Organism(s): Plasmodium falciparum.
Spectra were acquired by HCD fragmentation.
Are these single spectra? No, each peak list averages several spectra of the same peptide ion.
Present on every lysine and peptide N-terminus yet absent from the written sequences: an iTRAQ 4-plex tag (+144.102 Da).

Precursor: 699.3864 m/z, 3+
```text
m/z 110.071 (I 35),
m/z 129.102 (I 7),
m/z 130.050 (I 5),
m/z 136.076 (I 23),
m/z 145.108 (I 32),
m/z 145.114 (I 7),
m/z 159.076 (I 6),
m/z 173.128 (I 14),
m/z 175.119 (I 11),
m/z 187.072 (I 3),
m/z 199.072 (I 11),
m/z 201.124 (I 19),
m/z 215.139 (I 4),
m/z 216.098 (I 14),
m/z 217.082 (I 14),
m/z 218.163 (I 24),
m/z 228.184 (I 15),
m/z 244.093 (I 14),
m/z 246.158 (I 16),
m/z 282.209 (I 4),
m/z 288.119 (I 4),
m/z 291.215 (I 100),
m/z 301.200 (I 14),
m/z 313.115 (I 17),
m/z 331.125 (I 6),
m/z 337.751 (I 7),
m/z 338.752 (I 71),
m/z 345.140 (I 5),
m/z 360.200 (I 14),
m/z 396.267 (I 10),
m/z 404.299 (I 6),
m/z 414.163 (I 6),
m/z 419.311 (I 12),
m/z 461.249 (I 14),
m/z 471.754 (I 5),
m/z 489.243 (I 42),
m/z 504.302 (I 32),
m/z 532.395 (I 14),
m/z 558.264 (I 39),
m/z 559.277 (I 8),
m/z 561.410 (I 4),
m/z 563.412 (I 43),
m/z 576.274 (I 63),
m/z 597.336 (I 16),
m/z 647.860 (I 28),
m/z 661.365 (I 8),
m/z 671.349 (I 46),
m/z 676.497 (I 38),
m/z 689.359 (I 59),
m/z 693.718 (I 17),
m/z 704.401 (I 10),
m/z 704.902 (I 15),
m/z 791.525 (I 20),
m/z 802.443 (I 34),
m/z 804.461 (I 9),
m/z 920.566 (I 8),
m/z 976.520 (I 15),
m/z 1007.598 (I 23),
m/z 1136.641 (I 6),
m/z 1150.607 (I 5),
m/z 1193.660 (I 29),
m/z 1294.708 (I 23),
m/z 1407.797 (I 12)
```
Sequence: TNESLLTGESEDIKK [firm]
Modifications: only the fixed ones
Explained intensity: 84%
Organism: Plasmodium falciparum
Order not fixed by the main ion series: none
Ions assigned: {"291.22": "y1 +K", "563.41": "y2 +K", "282.21": "y2^2", "676.50": "y3 +I", "338.75": "y3^2", "791.53": "y4 +D", "396.27": "y4^2", "920.57": "y5 +E", "1007.60": "y6 +S", "504.30": "y6^2", "1136.64": "y7 +E", "1193.66": "y8 +G", "597.34": "y8^2", "1294.71": "y9 +T", "647.86": "y9^2", "1407.80": "y10 +L", "704.40": "y10^2", "804.46": "y12^2 +SL", "246.16": "b1 +T", "360.20": "b2 +N", "489.24": "b3 +E", "576.27": "b4 +S", "689.36": "b5 +L", "802.44": "b6 +L", "558.26": "b4-H2O", "671.35": "b5-H2O", "218.16": "a1", "461.25": "a3", "661.37": "a5", "693.72": "precursor-NH3^3", "159.08": "internal TG", "173.13": "internal SL-CO", "187.07": "internal GE", "199.07": "internal ES-H2O", "201.12": "internal SL", "215.14": "internal LT", "216.10": "internal NE-CO", "217.08": "internal ES", "244.09": "internal NE", "288.12": "internal TGE", "313.12": "internal NES-H2O", "331.13": "internal NES", "145.11": "whole tag", "704.90": "y10^2 M+1"}